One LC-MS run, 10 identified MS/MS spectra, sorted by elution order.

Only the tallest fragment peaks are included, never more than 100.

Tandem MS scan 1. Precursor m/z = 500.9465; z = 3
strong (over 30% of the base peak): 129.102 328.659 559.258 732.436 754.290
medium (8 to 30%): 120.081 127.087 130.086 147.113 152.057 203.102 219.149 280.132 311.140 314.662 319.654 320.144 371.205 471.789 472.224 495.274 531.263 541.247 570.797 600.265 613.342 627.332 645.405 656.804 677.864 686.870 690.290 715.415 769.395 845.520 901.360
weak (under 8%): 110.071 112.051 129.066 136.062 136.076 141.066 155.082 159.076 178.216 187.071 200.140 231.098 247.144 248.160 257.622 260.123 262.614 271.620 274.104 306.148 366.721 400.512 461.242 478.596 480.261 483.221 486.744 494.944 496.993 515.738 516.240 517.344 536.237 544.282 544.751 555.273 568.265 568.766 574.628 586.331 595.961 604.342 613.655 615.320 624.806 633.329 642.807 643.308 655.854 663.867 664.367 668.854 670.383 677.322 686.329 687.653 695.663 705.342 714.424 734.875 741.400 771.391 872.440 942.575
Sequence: SGRGNSPISQRITK - 99%
Calculated mass: 1499.8168 Da
Error: +0.6 ppm
Share of listed intensity explained: 52%
Peak assignments:
- 732.436: y6
- 559.258: b6
- 129.102: y1-H2O
- 328.659: b7^2
- 570.797: b11^2
- 677.864: b13^2
- 320.144: b7-NH3^2
- 495.274: prec-NH3^3
- 319.654: b7-H2O^2
- 541.247: b6-H2O
- 645.405: y5
- 147.113: y1
- 845.520: y7
- 471.789: y8^2
- 769.395: b8
- 531.263: a6
- 280.132: b6^2
- 715.415: y6-NH3
- 130.086: y1-NH3
- 472.224: b5
- 714.424: y6-H2O
- 248.160: y2
- 494.944: prec-H2O^3
- 517.344: y4
- 942.575: y8
- 366.721: y6^2
- 271.620: b6-NH3^2
- 668.854: b13-H2O^2
- 741.400: a8

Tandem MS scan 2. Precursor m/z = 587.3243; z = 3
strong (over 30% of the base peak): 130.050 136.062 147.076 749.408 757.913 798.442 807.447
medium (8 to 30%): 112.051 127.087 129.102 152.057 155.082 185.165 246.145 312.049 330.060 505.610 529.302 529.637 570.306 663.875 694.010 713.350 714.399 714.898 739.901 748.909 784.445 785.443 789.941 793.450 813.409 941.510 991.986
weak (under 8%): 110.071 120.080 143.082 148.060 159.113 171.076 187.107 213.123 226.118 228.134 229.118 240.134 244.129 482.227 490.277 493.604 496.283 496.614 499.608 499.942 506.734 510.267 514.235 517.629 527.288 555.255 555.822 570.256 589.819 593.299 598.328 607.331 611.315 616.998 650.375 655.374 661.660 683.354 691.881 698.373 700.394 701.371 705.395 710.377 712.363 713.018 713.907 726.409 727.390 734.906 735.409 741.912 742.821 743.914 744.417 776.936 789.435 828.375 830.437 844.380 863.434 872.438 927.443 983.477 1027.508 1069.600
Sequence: (-17.03)-QERITTTKKGSITSVQ - 99%
Calculated mass: 1758.9476 Da
Error: +2.0 ppm
Share of listed intensity explained: 52%
Peak assignments:
- 147.076: y1
- 807.447: b15^2
- 757.913: b14^2
- 130.050: y1-NH3
- 749.408: b14-H2O^2 iso1
- 798.442: b15-H2O^2
- 748.909: b14-H2O^2
- 714.898: b13^2 iso1
- 714.399: b13^2
- 246.145: y2
- 663.875: b12^2
- 813.409: b7
- 941.510: b8
- 529.302: y5-H2O
- 611.315: b5
- 705.395: b13-H2O^2
- 187.107: internal SV
- 1069.600: b9
- 712.363: b6
- 607.331: b11^2
- 159.113: internal SV-CO
- 510.267: b4
- 229.118: y2-NH3
- 598.328: b11-H2O^2
- 228.134: y2-H2O
- 593.299: b5-H2O

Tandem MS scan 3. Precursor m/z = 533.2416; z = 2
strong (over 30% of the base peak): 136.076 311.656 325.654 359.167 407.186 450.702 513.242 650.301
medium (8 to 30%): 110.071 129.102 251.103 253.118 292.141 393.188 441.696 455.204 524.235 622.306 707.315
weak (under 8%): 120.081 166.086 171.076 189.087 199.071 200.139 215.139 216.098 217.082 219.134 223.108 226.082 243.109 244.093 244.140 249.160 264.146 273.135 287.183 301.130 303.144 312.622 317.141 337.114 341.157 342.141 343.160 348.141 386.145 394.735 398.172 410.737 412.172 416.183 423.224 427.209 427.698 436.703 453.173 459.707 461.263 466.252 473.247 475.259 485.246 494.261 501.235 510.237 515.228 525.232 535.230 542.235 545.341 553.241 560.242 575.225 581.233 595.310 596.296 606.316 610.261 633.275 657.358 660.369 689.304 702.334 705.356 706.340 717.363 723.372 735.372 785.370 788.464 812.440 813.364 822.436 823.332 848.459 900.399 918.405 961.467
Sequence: RSDPGHYSF - 99%
Calculated mass: 1064.4676 Da
Error: +1.0 ppm
Share of listed intensity explained: 74%
Peak assignments:
- 325.654: b6^2
- 359.167: b3
- 650.301: b6
- 450.702: b8^2
- 513.242: b5
- 136.076: imm(Y)
- 407.186: b7^2
- 707.315: y6
- 524.235: prec-H2O^2
- 110.071: imm(H)
- 253.118: y2
- 251.103: internal YS
- 441.696: b8-H2O^2
- 292.141: internal PGH
- 622.306: a6
- 455.204: internal PGHY
- 166.086: y1
- 542.235: internal PGHYS
- 813.364: b7
- 689.304: y6-H2O
- 223.108: internal YS-CO
- 785.370: a7
- 553.241: y4
- 416.183: y3
- 301.130: internal HY
- 120.081: imm(F)
- 398.172: y3-H2O
- 342.141: b3-NH3
- 633.275: b6-NH3
- 317.141: b6-NH3^2
- 273.135: internal HY-CO
- 485.246: a5
- 900.399: b8
- 610.261: y5
- 341.157: b3-H2O
- 244.140: b2
- 535.230: y4-H2O

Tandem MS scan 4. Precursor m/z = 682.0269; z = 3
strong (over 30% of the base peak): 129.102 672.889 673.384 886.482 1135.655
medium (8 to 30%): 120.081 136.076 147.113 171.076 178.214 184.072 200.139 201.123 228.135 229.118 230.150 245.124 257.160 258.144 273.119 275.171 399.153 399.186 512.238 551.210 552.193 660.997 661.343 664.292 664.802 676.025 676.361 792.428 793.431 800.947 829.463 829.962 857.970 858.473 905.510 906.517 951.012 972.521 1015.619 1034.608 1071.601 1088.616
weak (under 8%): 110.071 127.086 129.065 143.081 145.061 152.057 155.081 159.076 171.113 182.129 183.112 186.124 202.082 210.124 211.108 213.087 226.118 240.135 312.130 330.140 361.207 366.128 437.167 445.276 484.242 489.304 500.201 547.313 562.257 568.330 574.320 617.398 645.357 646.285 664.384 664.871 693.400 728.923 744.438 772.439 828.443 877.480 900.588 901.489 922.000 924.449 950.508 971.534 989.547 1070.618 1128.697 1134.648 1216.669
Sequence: GSGAGGGGSAEQLDALVKKDKV - 99%
Calculated mass: 2043.0596 Da
Error: -0.4 ppm
Share of listed intensity explained: 29%
Peak assignments:
- 886.482: y18^2
- 858.473: y17^2 iso1
- 857.970: y17^2
- 184.072: b3-H2O
- 245.124: a4
- 792.428: y15-NH3^2
- 829.962: y16^2 iso1
- 829.463: y16^2
- 676.361: prec-H2O^3 iso1
- 1015.619: y9
- 273.119: b4
- 951.012: y20^2 iso1
- 800.947: y15^2
- 676.025: prec-H2O^3
- 900.588: y8
- 617.398: y5
- 772.439: y14^2
- 1128.697: y10
- 922.000: y19^2
- 489.304: y4
- 202.082: b3
- 728.923: y13^2
- 361.207: y3
- 330.140: b5
- 145.061: b2
- 877.480: y18-H2O^2
- 950.508: y20^2
- 312.130: b5-H2O
- 693.400: y12^2

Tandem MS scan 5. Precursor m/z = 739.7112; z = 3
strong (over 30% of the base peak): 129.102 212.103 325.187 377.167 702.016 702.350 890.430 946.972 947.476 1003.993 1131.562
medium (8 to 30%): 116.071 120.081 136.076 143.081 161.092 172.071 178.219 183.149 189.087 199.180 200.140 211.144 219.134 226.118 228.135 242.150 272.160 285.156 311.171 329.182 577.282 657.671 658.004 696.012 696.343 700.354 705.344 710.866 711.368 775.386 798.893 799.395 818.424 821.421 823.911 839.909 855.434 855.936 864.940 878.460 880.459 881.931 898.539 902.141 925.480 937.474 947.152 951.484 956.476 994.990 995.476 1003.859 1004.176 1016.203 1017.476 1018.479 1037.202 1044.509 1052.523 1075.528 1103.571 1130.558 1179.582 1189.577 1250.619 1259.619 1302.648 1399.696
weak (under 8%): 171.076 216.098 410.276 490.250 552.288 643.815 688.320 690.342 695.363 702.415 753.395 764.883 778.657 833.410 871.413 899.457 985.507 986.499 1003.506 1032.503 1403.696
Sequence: LPNLTEEQRNGFIQSLKDD - 99%
Calculated mass: 2216.1073 Da
Error: +2.0 ppm
Share of listed intensity explained: 52%
Peak assignments:
- 702.350: y12-NH3^2
- 702.016: y18^3
- 1003.993: y17^2
- 890.430: y15^2
- 947.476: y8-H2O
- 212.103: internal PN
- 377.167: y3
- 946.972: y16^2
- 325.187: b3
- 1052.523: y18^2
- 183.149: a2
- 228.135: internal NL
- 329.182: internal NLT
- 839.909: y14^2
- 775.386: y13^2
- 200.140: internal NL-CO
- 995.476: y17-NH3^2
- 120.081: imm(F)
- 700.354: b12^2
- 855.936: b15-H2O^2 iso1
- 711.368: y12^2 iso1
- 710.866: y12^2
- 994.990: y17-H2O^2
- 705.344: y6
- 855.434: b15-H2O^2
- 577.282: y5
- 189.087: y3^2
- 211.144: b2
- 242.150: internal IQ
- 311.171: internal NLT-H2O
- 818.424: y7
- 172.071: internal NG
- 1399.696: b12
- 1403.696: y12-NH3
- 216.098: internal QS
- 490.250: y4
- 688.320: y6-NH3

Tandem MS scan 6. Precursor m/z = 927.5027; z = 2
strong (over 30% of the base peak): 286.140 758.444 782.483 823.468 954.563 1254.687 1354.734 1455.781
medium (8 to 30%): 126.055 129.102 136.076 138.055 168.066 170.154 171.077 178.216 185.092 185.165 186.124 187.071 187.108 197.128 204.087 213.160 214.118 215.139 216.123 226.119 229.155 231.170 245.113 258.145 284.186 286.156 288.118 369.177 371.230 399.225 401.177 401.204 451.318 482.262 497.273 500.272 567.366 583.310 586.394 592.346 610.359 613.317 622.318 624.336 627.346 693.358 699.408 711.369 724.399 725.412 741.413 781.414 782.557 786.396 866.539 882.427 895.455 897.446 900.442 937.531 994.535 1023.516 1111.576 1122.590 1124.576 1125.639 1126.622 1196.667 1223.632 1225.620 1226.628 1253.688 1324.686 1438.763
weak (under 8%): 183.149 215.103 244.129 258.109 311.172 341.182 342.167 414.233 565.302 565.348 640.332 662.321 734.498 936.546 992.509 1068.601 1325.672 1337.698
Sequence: ADVLTTGAGNPVGDKLNVI - 99%
Calculated mass: 1852.9894 Da
Error: +0.8 ppm
Share of listed intensity explained: 47%
Peak assignments:
- 286.140: b3
- 954.563: y9
- 758.444: y7
- 1254.687: y13 iso1
- 1455.781: y15
- 1354.734: y14
- 1253.688: y13
- 1125.639: y11
- 369.177: internal PVGD
- 399.225: b4
- 627.346: y13^2
- 497.273: internal PVGDK
- 711.369: b8-H2O
- 937.531: y9-NH3
- 583.310: b6-H2O
- 500.272: b5
- 882.427: b10-H2O
- 586.394: y5
- 786.396: b9
- 258.145: a3
- 1438.763: y15-NH3
- 187.071: b2
- 741.413: y7-NH3
- 610.359: internal PVGDKL
- 900.442: b10
- 482.262: b5-H2O
- 231.170: y2
- 213.160: y2-H2O
- 371.230: a4
- 1196.667: y12
- 1337.698: y14-NH3
- 640.332: b7-H2O
- 1068.601: y10
- 414.233: internal GDKL
- 936.546: y9-H2O
- 311.172: internal NPV

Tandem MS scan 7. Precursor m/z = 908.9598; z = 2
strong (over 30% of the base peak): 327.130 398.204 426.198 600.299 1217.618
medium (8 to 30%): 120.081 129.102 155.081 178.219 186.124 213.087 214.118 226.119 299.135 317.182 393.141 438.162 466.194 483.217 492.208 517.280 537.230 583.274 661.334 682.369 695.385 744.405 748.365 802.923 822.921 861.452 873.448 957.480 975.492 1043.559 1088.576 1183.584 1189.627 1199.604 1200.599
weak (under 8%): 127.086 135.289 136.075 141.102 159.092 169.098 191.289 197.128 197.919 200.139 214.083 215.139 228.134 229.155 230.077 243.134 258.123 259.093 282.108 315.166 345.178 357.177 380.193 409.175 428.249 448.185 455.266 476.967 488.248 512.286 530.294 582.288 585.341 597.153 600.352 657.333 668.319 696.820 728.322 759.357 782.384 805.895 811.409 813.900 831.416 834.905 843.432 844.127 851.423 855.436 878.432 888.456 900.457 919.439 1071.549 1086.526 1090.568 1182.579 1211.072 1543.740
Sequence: SSGLKGMSLNLEPDNVGV - 99%
Calculated mass: 1815.9037 Da
Error: +0.8 ppm
Share of listed intensity explained: 50%
Peak assignments:
- 1217.618: b12
- 327.130: internal PDN
- 426.198: internal PDNV
- 600.299: y6
- 661.334: b7
- 1088.576: b11
- 1200.599: b12-NH3
- 975.492: b10
- 583.274: y6-NH3
- 861.452: b9
- 1199.604: b12-H2O
- 748.365: b8
- 957.480: b10-H2O
- 1189.627: a12
- 317.182: a4
- 483.217: internal PDNVG
- 530.294: b6
- 1071.549: b11-NH3
- 345.178: b4
- 582.288: y6-H2O
- 357.177: internal NLE
- 488.248: b10^2
- 1543.740: b15
- 843.432: b9-H2O
- 214.083: b3-H2O
- 512.286: b6-H2O
- 315.166: internal SLN
- 428.249: internal SLNL

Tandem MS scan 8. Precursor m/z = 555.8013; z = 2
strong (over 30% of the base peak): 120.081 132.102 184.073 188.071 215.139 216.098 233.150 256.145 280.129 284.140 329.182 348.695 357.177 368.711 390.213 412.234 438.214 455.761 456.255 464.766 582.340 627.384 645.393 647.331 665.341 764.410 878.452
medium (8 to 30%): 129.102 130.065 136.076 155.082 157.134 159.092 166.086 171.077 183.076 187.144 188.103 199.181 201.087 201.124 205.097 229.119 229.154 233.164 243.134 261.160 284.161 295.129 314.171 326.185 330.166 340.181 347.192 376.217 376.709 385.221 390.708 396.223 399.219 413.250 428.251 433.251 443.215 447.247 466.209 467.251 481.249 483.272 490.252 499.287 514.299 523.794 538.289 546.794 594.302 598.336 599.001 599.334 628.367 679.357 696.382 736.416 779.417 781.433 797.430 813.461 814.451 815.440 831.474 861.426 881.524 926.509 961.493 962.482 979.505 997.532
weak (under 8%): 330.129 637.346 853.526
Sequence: (-17.03)-QAPWKAVNTL - 99%
Calculated mass: 1109.5869 Da
Error: +1.0 ppm
Share of listed intensity explained: 65%
Peak assignments:
- 456.255: y8-NH3^2
- 233.150: y2
- 455.761: y8-H2O^2
- 464.766: y8^2
- 878.452: b8
- 764.410: b7
- 665.341: b6
- 132.102: y1
- 329.182: y3-H2O
- 582.340: internal PWKAV
- 284.140: internal PW
- 216.098: internal NT
- 645.393: y6
- 438.214: a4
- 215.139: y2-H2O
- 412.234: internal PWK
- 647.331: b6-H2O
- 280.129: b3
- 256.145: internal PW-CO
- 627.384: y6-H2O
- 831.474: y7
- 696.382: internal PWKAVN
- 330.166: y3-NH3
- 962.482: b9-NH3
- 546.794: prec-H2O^2
- 861.426: b8-NH3
- 961.493: b9-H2O
- 736.416: a7
- 188.103: internal NT-CO
- 813.461: y7-H2O
- 814.451: y7-NH3
- 155.082: a2
- 466.209: b4
- 490.252: b9^2
- 628.367: y6-NH3
- 183.076: b2
- 979.505: b9
- 347.192: y3
- 483.272: internal APWK
- 159.092: imm(W)
- 594.302: b5
- 413.250: internal KAVN
- 428.251: y4-H2O
- 481.249: b9-H2O^2
- 499.287: y5-H2O
- 637.346: a6

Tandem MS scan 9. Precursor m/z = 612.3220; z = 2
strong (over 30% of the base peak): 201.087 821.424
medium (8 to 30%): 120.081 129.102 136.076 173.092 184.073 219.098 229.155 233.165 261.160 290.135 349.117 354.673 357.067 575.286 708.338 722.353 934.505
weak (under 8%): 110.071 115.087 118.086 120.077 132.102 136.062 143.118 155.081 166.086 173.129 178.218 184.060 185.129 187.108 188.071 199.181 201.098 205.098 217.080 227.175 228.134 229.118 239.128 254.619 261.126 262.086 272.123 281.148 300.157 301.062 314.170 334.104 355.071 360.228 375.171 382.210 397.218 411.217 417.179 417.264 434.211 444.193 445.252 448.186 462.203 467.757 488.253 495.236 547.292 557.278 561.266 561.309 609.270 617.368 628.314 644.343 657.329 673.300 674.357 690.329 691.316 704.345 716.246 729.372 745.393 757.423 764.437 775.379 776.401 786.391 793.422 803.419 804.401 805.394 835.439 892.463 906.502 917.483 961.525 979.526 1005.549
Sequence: FLVSNM(+15.99)LLAEA - 99%
Calculated mass: 1222.6268 Da
Error: +2.2 ppm
Share of listed intensity explained: 54%
Peak assignments:
- 201.087: y2-H2O
- 821.424: b7
- 233.165: a2
- 708.338: b6
- 261.160: b2
- 120.081: imm(F)
- 290.135: y3
- 219.098: y2
- 934.505: b8
- 349.117: internal SNM(+15.99)
- 462.203: internal SNM(+15.99)L
- 804.401: b7-NH3
- 375.171: internal NM(+15.99)L
- 917.483: b8-NH3
- 691.316: b6-NH3
- 185.129: internal LA
- 187.108: internal VS
- 803.419: b7-H2O
- 561.309: b5
- 1005.549: b9
- 261.126: internal M(+15.99)L
- 262.086: internal NM(+15.99)
- 199.181: internal LL-CO
- 690.329: b6-H2O
- 757.423: b7-CH4SO
- 272.123: y3-H2O
- 360.228: b3
- 227.175: internal LL
- 448.186: internal VSNM(+15.99)
- 488.253: internal NM(+15.99)LL
- 644.343: b6-CH4SO
- 314.170: internal LAE

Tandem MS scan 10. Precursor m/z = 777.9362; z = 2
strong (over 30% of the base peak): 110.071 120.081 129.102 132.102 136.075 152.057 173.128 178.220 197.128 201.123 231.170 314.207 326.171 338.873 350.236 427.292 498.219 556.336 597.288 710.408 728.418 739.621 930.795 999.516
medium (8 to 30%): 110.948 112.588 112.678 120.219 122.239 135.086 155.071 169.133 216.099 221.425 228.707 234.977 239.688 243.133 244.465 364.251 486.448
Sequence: SLILSDVVGDPVEVI - 99%
Calculated mass: 1553.8552 Da
Error: +1.7 ppm
Share of listed intensity explained: 37%
Peak assignments:
- 326.171: internal PVE
- 314.207: b3
- 201.123: b2
- 231.170: y2
- 728.418: b7
- 173.128: a2
- 132.102: y1
- 556.336: y5
- 427.292: b4
- 710.408: b7-H2O

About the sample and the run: The biological source of the sample is Homo sapiens. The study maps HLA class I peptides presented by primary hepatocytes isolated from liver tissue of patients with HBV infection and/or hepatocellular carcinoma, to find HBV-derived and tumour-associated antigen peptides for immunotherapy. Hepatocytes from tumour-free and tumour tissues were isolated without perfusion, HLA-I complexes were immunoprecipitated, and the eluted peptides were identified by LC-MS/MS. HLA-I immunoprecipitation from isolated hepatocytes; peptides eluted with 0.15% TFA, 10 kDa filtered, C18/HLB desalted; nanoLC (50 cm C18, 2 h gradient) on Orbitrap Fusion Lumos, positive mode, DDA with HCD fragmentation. Sample details: extract: HLA-I bound peptides (immunoprecipitation). Protease digestion: not performed. Tandem mass spectra were obtained on Orbitrap Fusion Lumos by means of HCD fragmentation.